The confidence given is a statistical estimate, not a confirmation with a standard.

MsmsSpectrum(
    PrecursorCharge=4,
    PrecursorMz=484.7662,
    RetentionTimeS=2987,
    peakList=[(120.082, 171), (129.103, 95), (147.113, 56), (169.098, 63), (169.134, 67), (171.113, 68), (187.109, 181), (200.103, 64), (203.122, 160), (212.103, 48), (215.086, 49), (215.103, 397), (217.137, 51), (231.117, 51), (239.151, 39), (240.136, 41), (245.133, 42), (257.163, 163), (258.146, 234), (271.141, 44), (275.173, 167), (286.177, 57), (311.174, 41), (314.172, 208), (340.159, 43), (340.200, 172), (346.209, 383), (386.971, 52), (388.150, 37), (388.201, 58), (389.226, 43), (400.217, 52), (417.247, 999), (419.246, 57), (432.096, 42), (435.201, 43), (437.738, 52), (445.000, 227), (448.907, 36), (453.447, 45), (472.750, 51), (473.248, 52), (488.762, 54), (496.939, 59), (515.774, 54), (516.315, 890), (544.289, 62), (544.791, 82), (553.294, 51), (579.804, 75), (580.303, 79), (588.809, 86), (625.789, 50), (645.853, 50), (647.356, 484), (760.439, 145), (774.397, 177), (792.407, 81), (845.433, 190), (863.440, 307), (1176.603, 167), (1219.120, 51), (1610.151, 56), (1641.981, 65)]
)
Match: VDVPNKFGFTALMVAAQK - near certain, 99%
Modified residues: none
Formula: C89H142N22O24S
Monoisotopic mass: 1935.0288 Da
Mass error: +3.6 ppm
Matched intensity: 72%
Protein's organism: Homo sapiens
Neutral mass: 1935.036 Da
Order not fixed by the main ion series: V1-D2, P4-T10
Interpreted peaks:
imm. F 120.08
y1-H2O 129.10
y1 147.11
internal-VA 171.11
a2 187.11
internal-AQ 200.10
internal-MV-CO 203.12
internal-PN 212.10
b2 215.10
internal-LM-CO 217.14
internal-MV 231.12
internal-LM 245.13
y2-H2O 257.16
y2-NH3 258.15
internal-AAQ 271.14
y2 275.17
a3 286.18
internal-VPN 311.17
b3 314.17
internal-PNK 340.20
y3 346.21
y4-NH3 400.22
y4 417.25
y5 516.32
b10-H2O^2+ 544.29
b10-H2O^2+ 13C 544.79
b10^2+ 553.29
b11-H2O^2+ 579.80
b11-H2O^2+ 13C 580.30
b11^2+ 588.81
y6 647.36
y7 760.44
b11 1176.60

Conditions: Sample species: Homo sapiens. The sample was digested using trypsin. The data were collected using HCD fragmentation.